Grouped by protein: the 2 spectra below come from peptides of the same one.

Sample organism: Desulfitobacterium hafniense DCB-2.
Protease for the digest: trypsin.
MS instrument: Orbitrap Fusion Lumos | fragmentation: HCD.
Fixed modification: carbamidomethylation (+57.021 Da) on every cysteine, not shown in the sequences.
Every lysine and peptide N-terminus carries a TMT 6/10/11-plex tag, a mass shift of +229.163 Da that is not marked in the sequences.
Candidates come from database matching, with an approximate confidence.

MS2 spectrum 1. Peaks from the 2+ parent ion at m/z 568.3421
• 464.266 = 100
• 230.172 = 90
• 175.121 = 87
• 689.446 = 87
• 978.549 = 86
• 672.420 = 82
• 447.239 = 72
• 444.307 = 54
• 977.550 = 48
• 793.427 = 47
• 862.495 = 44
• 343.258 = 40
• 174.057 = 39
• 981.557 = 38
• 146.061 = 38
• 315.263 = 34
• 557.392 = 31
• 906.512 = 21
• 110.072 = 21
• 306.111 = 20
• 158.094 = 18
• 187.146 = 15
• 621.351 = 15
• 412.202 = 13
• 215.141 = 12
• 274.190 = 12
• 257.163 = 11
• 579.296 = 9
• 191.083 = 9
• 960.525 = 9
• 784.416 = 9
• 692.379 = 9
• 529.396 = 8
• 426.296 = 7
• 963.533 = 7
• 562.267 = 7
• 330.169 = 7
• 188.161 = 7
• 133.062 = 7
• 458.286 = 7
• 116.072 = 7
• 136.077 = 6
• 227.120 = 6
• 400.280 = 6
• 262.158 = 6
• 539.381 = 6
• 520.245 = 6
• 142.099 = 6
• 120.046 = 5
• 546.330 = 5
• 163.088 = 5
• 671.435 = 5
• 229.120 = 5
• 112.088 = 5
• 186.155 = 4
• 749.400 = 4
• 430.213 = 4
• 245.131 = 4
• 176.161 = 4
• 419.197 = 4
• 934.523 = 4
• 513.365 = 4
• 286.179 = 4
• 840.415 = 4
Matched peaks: 175.121 y1 | 274.190 y2 | 464.266 y3 | 579.296 y4 | 692.379 y5 | 793.427 y6 | 343.258 b1 | 444.307 b2 | 557.392 b3 | 672.420 b4 | 862.495 b5 | 158.094 y1-NH3 | 257.163 y2-NH3 | 447.239 y3-NH3 | 562.267 y4-NH3 | 426.296 b2-H2O | 539.381 b3-H2O | 315.263 a1 | 529.396 a3 | 187.146 int TI-CO | 215.141 int TI | 229.120 int ID | 306.111 int DW(+3.99) | 330.169 int TID | 419.197 int IDW(+3.99) | 520.245 int TIDW(+3.99) | 112.088 imm R-NH3 | 230.172 tag ion
Candidate: ITIDW(+3.99)VR
Probability correct: 90%

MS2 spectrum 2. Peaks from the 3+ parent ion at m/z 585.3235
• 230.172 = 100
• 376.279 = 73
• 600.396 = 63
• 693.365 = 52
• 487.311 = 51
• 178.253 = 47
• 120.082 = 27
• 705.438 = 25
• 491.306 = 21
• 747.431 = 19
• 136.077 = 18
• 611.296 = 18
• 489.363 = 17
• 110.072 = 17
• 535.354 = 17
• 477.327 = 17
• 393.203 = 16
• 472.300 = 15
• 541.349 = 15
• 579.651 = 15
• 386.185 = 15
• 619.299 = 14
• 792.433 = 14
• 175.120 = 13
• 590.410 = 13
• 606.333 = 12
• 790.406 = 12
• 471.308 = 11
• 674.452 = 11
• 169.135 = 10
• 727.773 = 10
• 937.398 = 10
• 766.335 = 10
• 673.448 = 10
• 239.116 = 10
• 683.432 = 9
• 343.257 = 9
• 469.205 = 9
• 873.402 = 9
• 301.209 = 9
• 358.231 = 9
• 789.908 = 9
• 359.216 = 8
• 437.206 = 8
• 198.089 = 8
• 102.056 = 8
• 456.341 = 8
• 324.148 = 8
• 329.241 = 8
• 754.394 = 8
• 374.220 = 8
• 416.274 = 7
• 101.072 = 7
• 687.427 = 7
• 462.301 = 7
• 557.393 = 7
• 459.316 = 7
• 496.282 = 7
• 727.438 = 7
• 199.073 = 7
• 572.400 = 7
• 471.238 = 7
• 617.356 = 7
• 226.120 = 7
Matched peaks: 376.279 y1 | 491.306 y2 | 606.333 y3 | 693.365 y4 | 792.433 y5 | 329.241 b1 | 416.274 b2 | 487.311 b3 | 600.396 b4 | 747.431 b5 | 683.432 b5-CH4SO | 459.316 a3 | 572.400 a4 | 579.651 prec-NH3³⁺ | 101.072 imm Q | 230.172 tag ion
Candidate: VSAIM(+15.99)QSVSDDK
Probability correct: 99%

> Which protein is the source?
IMP dehydrogenase (Dhaf_3214, B8G1I1).

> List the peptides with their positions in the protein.
VSAIMQSVSDDK (55-66), ITIDWVR (272-278).

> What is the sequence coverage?
Coverage 4% (19/503 residues).